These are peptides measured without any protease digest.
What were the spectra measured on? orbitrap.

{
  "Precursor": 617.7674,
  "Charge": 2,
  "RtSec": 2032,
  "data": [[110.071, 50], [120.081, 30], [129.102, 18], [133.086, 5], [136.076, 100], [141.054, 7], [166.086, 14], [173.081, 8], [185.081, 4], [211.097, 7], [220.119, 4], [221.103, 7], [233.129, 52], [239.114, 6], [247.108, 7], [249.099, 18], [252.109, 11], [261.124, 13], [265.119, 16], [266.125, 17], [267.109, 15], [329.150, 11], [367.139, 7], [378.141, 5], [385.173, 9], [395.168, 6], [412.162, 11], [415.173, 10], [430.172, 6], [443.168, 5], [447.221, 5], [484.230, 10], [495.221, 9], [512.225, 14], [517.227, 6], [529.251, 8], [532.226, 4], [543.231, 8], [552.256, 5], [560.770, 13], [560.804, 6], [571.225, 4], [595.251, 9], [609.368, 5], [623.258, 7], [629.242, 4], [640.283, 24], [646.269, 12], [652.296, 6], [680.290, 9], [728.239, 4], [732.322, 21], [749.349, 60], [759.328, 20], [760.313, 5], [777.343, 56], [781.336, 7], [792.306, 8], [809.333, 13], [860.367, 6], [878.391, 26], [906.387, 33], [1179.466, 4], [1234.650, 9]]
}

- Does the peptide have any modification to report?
  No reportable modification.

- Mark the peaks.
  y(1) at 166.086; y(2) at 329.150; y(4) at 595.251; y(6) at 860.367; b(2) at 261.124; b(4) at 512.225; b(5) at 640.283; b(6) at 777.343; b(7) at 906.387; b(5)-NH3 at 623.258; b(6)-H2O at 759.328; b(6)-NH3 at 760.313; a(2) at 233.129; a(4) at 484.230; a(6) at 749.349; a(7) at 878.391; internal-HE-CO at 239.114; internal-HE-H2O at 249.099; internal-NH at 252.109; internal-HQ at 266.125; internal-HE at 267.109; internal-QHE at 395.168; internal-HEY-H2O at 412.162; internal-YNH at 415.173; internal-HEY at 430.172; internal-NHQH at 517.227; internal-HQHE at 532.226; internal-YNHQ at 543.231; Imm-H at 110.071; Imm-F at 120.081; Imm-Y at 136.076

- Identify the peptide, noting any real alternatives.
  1) PYNHQHEYF 99%